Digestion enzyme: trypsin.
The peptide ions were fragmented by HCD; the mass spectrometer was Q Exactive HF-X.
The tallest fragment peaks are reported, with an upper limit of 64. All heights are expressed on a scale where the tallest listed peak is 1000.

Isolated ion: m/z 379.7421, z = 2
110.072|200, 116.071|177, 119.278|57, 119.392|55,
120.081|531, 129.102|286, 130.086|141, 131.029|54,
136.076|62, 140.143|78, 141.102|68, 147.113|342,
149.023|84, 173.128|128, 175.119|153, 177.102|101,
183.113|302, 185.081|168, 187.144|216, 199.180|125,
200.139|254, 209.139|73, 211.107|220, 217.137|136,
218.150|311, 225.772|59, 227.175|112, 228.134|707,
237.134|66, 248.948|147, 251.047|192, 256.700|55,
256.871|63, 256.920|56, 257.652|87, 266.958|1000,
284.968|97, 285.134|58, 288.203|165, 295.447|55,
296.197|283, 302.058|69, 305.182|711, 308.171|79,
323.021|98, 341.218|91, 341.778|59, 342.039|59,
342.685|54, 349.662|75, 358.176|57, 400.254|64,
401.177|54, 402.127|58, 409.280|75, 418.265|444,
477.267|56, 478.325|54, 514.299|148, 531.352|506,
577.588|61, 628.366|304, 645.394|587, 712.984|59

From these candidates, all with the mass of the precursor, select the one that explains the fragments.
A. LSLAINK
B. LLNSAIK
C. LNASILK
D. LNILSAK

The answer is D. The counts of b and y ions that match are 2 for A, 5 for B, 4 for C and 8 for D.

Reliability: almost certain
Peaks accounted for: {"y3": 305.18, "b2": 228.13, "y6": 645.39, "y5": 531.35, "y4": 418.27, "y1": 147.11, "y2": 218.15, "y6-17": 628.37, "y1-18": 129.10, "a2": 200.14, "b2-17": 211.11, "y1-17": 130.09, "internal IL-28": 199.18, "internal IL": 227.18, "b3": 341.22, "y4-18": 400.25}